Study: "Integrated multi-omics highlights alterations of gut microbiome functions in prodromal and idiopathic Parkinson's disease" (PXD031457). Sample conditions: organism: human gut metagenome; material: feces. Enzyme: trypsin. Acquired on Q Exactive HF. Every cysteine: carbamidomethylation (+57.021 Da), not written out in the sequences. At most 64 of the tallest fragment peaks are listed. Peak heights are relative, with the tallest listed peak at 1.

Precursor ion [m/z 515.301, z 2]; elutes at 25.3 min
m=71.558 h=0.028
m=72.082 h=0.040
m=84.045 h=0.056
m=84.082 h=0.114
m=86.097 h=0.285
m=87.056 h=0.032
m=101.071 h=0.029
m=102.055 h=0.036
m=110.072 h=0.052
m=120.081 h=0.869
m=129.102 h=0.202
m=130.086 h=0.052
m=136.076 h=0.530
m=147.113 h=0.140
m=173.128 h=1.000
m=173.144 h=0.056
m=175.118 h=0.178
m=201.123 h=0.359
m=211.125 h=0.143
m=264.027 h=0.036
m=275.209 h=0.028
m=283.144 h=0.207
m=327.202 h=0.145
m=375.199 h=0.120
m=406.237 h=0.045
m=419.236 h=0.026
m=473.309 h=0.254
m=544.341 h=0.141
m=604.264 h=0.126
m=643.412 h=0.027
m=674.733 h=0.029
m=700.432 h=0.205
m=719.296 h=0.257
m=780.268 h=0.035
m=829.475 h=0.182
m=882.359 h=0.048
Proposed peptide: SLEGVAPTKK
Probability: 0.99
Molecular formula: C45H80N12O15
Calculated monoisotopic mass: 1028.5866 Da
Share of listed intensity explained: 54%
Backbone bonds with an ion: 7 of 9
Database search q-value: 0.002
Measured neutral mass: 1028.587 Da
Stretches of unproven order: S1-L2, P7-T8
Ion assignments:
72.082 → Imm-V
84.045 → Imm-E-H2O
84.082 → Imm-K-NH3
86.097 → Imm-L/I
102.055 → Imm-E
129.102 → y1-H2O
130.086 → y1-NH3
147.113 → y1
173.128 → a2
201.123 → b2
275.209 → y2
327.202 → internal PTK
406.237 → y8-H2O²⁺
473.309 → y4
544.341 → y5
643.412 → y6
700.432 → y7
829.475 → y8